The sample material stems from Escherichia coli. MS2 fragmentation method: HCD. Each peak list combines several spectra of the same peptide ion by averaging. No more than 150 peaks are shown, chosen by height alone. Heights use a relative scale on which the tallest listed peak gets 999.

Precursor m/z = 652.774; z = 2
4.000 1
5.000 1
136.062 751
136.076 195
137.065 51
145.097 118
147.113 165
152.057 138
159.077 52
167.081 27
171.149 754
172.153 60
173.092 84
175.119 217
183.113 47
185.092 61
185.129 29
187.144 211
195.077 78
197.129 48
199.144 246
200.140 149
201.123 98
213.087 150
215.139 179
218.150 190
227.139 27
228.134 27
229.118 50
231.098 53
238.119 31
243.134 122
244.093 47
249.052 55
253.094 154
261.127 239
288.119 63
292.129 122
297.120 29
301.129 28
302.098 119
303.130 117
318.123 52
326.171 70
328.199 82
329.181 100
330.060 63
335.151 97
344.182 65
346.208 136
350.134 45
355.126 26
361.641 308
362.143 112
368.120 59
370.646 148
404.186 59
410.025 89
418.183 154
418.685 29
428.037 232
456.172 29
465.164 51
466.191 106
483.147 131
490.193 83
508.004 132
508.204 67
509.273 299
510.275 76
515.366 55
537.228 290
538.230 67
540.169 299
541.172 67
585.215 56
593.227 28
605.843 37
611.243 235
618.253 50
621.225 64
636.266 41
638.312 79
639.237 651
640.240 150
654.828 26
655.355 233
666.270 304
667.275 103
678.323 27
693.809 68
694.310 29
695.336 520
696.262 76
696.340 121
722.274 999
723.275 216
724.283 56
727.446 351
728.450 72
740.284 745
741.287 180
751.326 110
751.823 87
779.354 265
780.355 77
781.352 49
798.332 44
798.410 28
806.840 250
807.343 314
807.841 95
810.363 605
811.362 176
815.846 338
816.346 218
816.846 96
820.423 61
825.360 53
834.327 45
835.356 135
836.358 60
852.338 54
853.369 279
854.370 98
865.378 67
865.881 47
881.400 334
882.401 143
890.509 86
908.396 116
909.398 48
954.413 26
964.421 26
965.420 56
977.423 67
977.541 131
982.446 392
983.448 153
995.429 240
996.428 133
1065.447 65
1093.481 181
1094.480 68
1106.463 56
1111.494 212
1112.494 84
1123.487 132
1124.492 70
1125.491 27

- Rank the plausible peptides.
  #1 IET[+79.9663]ADGEYQAK, 99%

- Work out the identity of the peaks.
  y1: 147.113
y2: 218.150
y3: 346.208
y4: 509.273
y5: 638.312
y6: 695.336
y7: 810.363
y8: 881.400
b2: 243.134
y2-H2O: 200.140
y2-NH3: 201.123
y3-H2O: 328.199
y3-NH3: 329.181
y10-H3PO4: 1093.481
b3-H3PO4: 326.171
a2: 215.139
imm Y: 136.076
y4 13C: 510.275
y6 13C: 696.340
y7 13C: 811.362
y8 13C: 882.401
y10-H3PO4 13C: 1094.480

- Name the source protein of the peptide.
  N-methyl-L-tryptophan oxidase (solA, P40874), residues 184 to 194.

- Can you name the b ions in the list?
  b2.

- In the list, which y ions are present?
  y1, y2, y3, y4, y5, y6, y7 and y8.

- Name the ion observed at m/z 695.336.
  Ion: y6. m/z: 695.336. Corresponds to the last 6 residues (GEYQAK), charge 1+.